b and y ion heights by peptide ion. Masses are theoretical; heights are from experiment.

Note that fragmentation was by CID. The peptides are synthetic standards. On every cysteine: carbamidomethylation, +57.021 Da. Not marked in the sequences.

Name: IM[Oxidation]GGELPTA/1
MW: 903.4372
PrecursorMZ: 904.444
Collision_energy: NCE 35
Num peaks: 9
288.155 4 y3
375.170 1 b4
401.239 6 y4
504.212 27 b5
617.296 100 b6
644.325 10 y7
714.349 4 b7
791.360 2 y8
815.397 21 b8

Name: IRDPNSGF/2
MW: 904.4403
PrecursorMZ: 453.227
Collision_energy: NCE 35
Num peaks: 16
166.086 74 y1
223.108 43 y2
270.192 36 b2
310.140 27 y3
342.177 4 b6++
370.688 25 b7++
385.219 27 b3
396.685 2 y7++
424.183 3 y4
482.272 2 b4
521.235 14 y5
596.315 57 b5
636.262 47 y6
683.347 60 b6
740.369 100 b7
792.363 2 y7

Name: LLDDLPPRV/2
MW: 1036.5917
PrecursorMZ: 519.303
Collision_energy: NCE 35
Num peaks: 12
227.175 10 b2
342.202 8 b3
371.240 3 y3
457.229 18 b4
460.764 6 b8++
462.761 2 y8++
468.293 100 y4
570.313 48 b5
581.377 8 y5
667.366 2 b6
696.404 7 y6
811.431 33 y7

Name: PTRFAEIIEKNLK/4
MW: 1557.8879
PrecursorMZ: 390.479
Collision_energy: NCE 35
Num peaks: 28
147.113 5 y1
199.108 2 b2
251.671 4 y4++
260.197 2 y2
287.161 4 b5++
316.192 2 y5++
351.682 14 b6++
355.209 3 b3
372.734 12 y6++
374.240 11 y3
408.224 18 b7++
429.276 12 y7++
433.907 4 b11+++
454.270 8 y11+++
464.766 6 b8++
471.601 57 b12+++
487.952 100 y12+++
493.798 6 y8++
502.335 13 y4
529.316 5 y9++
573.314 2 b5
593.335 3 b10++
631.377 14 y5
650.356 10 b11++
702.357 14 b6
744.461 4 y6
815.441 11 b7
928.525 2 b8

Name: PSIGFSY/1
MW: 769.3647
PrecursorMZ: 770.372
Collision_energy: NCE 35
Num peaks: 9
269.113 12 y2
298.176 19 b3
355.198 20 b4
416.182 7 y3
473.203 15 y4
502.266 100 b5
586.287 70 y5
589.298 86 b6
673.319 10 y6

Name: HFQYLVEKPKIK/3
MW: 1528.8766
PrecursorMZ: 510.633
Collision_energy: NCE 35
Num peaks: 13
285.135 33 b2
345.174 17 b5++
485.345 50 y4
571.803 33 b9++
576.257 50 b4
623.382 33 y10++
635.851 50 b10++
689.341 50 b5
692.393 100 b11++
696.916 83 y11++
742.482 33 y6
788.409 33 b6
917.452 17 b7

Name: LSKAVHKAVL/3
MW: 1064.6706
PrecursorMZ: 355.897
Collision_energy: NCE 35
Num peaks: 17
132.102 4 y1
201.123 3 b2
215.655 1 y4++
284.184 5 y5++
318.695 4 b6++
333.719 2 y6++
369.237 2 y7++
382.742 2 b7++
418.261 6 b8++
430.302 5 y4
433.285 18 y8++
467.795 28 b9++
476.801 100 y9++
499.324 1 b5
567.361 3 y5
666.430 1 y6
737.467 3 y7